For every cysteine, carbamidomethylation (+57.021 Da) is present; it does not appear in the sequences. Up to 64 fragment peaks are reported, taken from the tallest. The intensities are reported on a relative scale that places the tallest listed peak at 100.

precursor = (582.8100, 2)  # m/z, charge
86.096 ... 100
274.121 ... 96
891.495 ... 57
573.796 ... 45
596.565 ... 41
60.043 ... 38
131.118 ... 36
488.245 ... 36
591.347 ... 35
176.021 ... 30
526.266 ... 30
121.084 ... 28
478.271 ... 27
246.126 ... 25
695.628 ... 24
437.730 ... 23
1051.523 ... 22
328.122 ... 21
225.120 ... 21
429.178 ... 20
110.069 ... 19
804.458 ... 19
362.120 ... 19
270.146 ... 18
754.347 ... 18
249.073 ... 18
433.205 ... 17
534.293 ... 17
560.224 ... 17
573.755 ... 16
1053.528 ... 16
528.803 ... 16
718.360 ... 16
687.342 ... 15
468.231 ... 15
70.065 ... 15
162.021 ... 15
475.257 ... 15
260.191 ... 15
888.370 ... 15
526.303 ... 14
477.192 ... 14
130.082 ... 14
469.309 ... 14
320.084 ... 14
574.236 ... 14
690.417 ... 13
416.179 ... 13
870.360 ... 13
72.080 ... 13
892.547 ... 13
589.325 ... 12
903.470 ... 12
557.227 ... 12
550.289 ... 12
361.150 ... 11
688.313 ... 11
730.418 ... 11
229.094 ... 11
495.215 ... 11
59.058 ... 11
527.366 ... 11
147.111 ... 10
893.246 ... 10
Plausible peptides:
#1 LCSNVLAM[Oxidation]IK (secure)
Modified residues: oxidation on M8 | Monoisotopic mass: 1163.6043 Da | Precursor error: +1.0 ppm | Intensity explained: 44% | Protein match: Pectinesterase (L484_017990, W9R269) | Location: 214-223 | Measured neutral mass: 1163.605 Da | Order not fixed by the main ion series: A7-M8
Fragment assignments: immonium S = 60.043, immonium V = 72.080, immonium L/I = 86.096, y1 = 147.111, a2 = 246.126, y2 = 260.191, b2 = 274.121, b3 = 361.150, y8-NH3^2 = 437.730, y4 = 478.271, y9^2 = 526.266, b5-NH3 = 557.227, parent-H2O^2 = 573.796, y5 = 591.347, b6 = 687.342, y6 = 690.417, y7 = 804.458, y8 = 891.495, y9 = 1051.523

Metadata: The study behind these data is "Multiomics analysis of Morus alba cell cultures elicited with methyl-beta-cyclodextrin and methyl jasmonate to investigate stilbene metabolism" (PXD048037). Species of origin: Morus alba. Sample conditions: material: suspension culture cells; extract: total protein, phenol extraction, tryptic digest; treatment: control (unelicited); time: 72 h. Protein digestion was performed with trypsin. Instrument: 6550 iFunnel Q-TOF LC/MS; fragmentation: CID.